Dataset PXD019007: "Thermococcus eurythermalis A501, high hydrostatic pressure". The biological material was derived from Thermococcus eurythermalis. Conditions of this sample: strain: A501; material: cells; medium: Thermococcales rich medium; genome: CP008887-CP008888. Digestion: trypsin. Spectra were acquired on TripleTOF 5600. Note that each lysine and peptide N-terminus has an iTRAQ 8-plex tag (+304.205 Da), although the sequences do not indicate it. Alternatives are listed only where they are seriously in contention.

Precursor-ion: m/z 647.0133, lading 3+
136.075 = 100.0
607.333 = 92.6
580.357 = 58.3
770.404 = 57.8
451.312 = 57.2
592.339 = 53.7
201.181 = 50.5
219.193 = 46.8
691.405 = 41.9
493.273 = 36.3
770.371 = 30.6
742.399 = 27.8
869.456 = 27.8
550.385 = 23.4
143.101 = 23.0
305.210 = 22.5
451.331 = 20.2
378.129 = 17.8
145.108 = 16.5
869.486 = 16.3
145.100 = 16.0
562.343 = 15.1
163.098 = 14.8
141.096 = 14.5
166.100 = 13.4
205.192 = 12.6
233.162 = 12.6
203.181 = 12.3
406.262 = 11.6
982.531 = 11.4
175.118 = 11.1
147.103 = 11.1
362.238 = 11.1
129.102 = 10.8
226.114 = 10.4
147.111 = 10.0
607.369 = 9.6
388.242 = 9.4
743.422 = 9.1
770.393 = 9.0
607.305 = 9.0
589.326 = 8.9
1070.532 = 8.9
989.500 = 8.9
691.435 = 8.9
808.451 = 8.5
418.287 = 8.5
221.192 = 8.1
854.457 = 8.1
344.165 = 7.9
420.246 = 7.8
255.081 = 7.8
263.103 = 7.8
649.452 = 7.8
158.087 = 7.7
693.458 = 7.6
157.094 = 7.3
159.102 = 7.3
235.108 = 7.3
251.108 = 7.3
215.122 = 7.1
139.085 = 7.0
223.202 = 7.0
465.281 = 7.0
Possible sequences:
#1 TSNYVFDDIEK [0.90]
Chemical formula: C73[13C]14H135N19[15N]2O28; Theoretical neutral mass: 1938.0196 Da; Explained intensity: 41%; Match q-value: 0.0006; Source protein: Peptide ABC transporter permease (TEU_00365, A0A097QR19); Residues: 86-96; Protein's organism: Thermococcus eurythermalis; Residues the ladder does not order: S2-N3, F6-D8
What each peak is:
136.075 = 100.0 [imm(Y)]
607.333 = 92.6 [b3]
580.357 = 58.3 [y2]
770.404 = 57.8 [b4]
451.312 = 57.2 [y1]
592.339 = 53.7 [?]
201.181 = 50.5 [?]
219.193 = 46.8 [?]
691.405 = 41.9 [?]
493.273 = 36.3 [?]
770.371 = 30.6 [?]
742.399 = 27.8 [a4]
869.456 = 27.8 [b5]
550.385 = 23.4 [?]
143.101 = 23.0 [?]
305.210 = 22.5 [intact tag]
451.331 = 20.2 [?]
378.129 = 17.8 [int FDD]
145.108 = 16.5 [?]
869.486 = 16.3 [?]
145.100 = 16.0 [?]
562.343 = 15.1 [y2-H2O]
163.098 = 14.8 [?]
141.096 = 14.5 [?]
166.100 = 13.4 [?]
205.192 = 12.6 [?]
233.162 = 12.6 [?]
203.181 = 12.3 [?]
406.262 = 11.6 [b1]
982.531 = 11.4 [?]
175.118 = 11.1 [?]
147.103 = 11.1 [?]
362.238 = 11.1 [?]
129.102 = 10.8 [?]
226.114 = 10.4 [?]
147.111 = 10.0 [?]
607.369 = 9.6 [?]
388.242 = 9.4 [?]
743.422 = 9.1 [?]
770.393 = 9.0 [?]
607.305 = 9.0 [?]
589.326 = 8.9 [b3-H2O]
1070.532 = 8.9 [?]
989.500 = 8.9 [?]
691.435 = 8.9 [?]
808.451 = 8.5 [?]
418.287 = 8.5 [?]
221.192 = 8.1 [?]
854.457 = 8.1 [?]
344.165 = 7.9 [?]
420.246 = 7.8 [?]
255.081 = 7.8 [?]
263.103 = 7.8 [?]
649.452 = 7.8 [?]
158.087 = 7.7 [?]
693.458 = 7.6 [y3]
157.094 = 7.3 [?]
159.102 = 7.3 [?]
235.108 = 7.3 [?]
251.108 = 7.3 [?]
215.122 = 7.1 [?]
139.085 = 7.0 [?]
223.202 = 7.0 [?]
465.281 = 7.0 [?]
Probably co-isolated: GMVVYAGVDYEK/3 at m/z 647.02, with 493.273 -> b2, 592.339 -> b3, 691.405 -> b4, 743.422 -> y3, 982.531 -> b7